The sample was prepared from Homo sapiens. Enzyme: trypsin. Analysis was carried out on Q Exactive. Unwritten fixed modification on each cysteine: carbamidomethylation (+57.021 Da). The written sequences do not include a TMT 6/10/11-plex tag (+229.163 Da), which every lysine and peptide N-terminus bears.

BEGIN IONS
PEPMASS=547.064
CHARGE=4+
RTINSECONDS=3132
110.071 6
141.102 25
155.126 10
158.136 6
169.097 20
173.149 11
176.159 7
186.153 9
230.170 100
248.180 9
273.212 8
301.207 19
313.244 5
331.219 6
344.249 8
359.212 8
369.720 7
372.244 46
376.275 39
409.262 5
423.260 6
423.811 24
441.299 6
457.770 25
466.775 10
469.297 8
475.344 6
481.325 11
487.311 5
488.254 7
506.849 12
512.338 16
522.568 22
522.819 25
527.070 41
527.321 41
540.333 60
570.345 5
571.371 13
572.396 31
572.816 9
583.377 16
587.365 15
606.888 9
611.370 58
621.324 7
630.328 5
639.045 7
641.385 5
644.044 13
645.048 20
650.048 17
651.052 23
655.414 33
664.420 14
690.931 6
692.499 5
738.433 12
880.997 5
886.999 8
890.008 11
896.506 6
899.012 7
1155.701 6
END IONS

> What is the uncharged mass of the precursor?
With 1.00728 as the proton mass, (m/z − 1.00728) × 4 = 2184.227 Da.

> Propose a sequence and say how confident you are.
EEKS(+79.97)PDDLKK
Confidence: 99%
Other possibilities: none in contention

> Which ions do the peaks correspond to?
230.170 whole tag; 331.219 a1; 359.212 b1; 376.275 y1; 423.260 b3++; 423.811 y3++; 457.770 b4-H3PO4++; 481.325 y4++; 488.254 b2; 522.568 prec-H3PO4++++; 522.819 prec-H3PO4++++ isotope; 587.365 y6++; 621.324 b7-H3PO4++